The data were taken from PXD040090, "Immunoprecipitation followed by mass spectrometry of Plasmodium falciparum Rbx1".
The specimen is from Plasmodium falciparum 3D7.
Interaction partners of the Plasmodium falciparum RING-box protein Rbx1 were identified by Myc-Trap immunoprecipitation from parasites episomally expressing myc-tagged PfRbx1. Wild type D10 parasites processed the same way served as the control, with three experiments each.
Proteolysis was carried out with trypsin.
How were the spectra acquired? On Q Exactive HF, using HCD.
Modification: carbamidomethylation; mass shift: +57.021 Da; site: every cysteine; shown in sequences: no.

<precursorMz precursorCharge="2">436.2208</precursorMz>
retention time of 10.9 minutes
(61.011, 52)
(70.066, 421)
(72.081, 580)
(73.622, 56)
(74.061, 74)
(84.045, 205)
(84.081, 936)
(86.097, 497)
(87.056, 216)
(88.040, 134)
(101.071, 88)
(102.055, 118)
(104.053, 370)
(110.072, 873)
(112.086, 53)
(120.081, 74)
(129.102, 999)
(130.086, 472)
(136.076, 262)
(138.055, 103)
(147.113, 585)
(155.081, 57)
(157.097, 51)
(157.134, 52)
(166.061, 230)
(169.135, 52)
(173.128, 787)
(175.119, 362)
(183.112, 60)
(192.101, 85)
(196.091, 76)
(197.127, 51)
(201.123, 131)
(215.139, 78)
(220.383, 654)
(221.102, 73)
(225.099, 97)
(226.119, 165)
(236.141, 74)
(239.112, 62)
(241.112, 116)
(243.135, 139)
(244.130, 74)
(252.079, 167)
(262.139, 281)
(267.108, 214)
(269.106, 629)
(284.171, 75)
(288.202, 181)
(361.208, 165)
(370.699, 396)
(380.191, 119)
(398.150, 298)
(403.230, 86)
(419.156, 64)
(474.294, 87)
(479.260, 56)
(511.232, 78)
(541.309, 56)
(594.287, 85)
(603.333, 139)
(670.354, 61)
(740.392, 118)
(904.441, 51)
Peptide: MHEIVDK
Confidence: 0.99
Not ruled out: n/a
Modified residues: none | Elemental formula: C37H62N10O12S | Precursor mass error: +0.1 ppm | Explained intensity: 63% | Bond coverage: 6 of 6 | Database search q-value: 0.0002 | Species: Plasmodium falciparum | Observed mass: 870.427 Da | Order taken from the database: none
Assigned peaks:
* 147.113 = y(1)
* 262.139 = y(2)
* 361.208 = y(3)
* 474.294 = y(4)
* 603.333 = y(5)
* 740.392 = y(6)
* 370.699 = y(6)++
* 269.106 = b(2)
* 398.150 = b(3)
* 511.232 = b(4)
* 129.102 = y(1)-H2O
* 130.086 = y(1)-NH3
* 244.130 = y(2)-H2O
* 241.112 = a(2)
* 215.139 = int EI-CO
* 239.112 = int HE-CO
* 243.135 = int EI
* 267.108 = int HE
* 380.191 = int HEI
* 479.260 = int HEIV
* 72.081 = immonium V
* 84.045 = immonium E-H2O
* 84.081 = immonium K-NH3
* 86.097 = immonium L/I
* 88.040 = immonium D
* 102.055 = immonium E
* 104.053 = immonium M
* 110.072 = immonium H